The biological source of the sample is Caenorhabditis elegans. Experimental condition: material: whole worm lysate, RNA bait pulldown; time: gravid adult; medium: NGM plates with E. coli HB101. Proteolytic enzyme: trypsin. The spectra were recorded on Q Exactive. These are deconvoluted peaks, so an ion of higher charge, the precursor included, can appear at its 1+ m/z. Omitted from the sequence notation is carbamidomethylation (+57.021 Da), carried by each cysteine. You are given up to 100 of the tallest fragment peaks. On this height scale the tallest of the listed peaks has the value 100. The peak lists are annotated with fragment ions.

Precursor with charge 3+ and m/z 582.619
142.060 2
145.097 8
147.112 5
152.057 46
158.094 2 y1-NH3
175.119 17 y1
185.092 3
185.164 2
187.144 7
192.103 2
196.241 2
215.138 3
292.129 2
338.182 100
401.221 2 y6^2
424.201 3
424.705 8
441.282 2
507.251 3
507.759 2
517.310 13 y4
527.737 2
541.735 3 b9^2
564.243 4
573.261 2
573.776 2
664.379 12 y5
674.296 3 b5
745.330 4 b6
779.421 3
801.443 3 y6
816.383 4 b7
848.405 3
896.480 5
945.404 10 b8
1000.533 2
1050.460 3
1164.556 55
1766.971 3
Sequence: REIDCAAEHFTQIR (0.99)
Formula: C73H116N24O24S | Monoisotopic mass: 1744.8315 Da | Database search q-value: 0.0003